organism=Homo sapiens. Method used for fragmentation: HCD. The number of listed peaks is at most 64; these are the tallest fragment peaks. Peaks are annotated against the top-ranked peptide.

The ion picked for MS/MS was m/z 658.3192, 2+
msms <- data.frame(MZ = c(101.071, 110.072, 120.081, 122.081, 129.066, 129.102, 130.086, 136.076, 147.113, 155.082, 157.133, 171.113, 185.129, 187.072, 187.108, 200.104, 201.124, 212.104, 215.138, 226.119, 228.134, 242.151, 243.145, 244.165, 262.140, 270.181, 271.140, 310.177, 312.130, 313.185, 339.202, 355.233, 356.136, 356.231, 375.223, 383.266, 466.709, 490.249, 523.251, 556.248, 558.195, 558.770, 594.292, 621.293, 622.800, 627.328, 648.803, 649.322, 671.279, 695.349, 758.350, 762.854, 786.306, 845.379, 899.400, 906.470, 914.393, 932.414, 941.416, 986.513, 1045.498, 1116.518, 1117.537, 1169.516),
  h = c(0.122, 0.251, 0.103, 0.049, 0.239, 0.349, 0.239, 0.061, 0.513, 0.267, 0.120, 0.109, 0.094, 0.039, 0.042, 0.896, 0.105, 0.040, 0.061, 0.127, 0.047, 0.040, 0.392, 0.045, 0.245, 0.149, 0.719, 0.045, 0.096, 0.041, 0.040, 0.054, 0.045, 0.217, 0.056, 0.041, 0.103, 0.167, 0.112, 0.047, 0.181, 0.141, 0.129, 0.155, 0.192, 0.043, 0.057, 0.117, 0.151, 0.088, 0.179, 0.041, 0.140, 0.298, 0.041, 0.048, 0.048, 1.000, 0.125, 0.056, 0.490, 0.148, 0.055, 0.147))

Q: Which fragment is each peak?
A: 147.11 [y(1)], 262.14 [y(2)], 375.22 [y(3)], 490.25 [y(4)], 621.29 [y(5)], 758.35 [y(6)], 845.38 [y(7)], 932.41 [y(8)], 466.71 [y(8) 2+], 1045.50 [y(9)], 523.25 [y(9) 2+], 558.77 [y(10) 2+], 594.29 [y(11) 2+], 622.80 [y(12) 2+], 129.07 [b(2)], 200.10 [b(3)], 271.14 [b(4)], 695.35 [b(8)], 941.42 [b(10)], 1169.52 [b(12)], 129.10 [y(1)-H2O], 130.09 [y(1)-NH3], 914.39 [y(8)-H2O], 101.07 [a(2)], 243.15 [a(4)], 649.32 [precursor-H2O 2+], 157.13 [internal AI-CO], 185.13 [internal AI], 201.12 [internal IS], 312.13 [internal SSH], 313.19 [internal GAAI], 356.14 [internal SHM], 110.07 [imm. H]

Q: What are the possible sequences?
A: AGAAISSHMDIDK [0.99]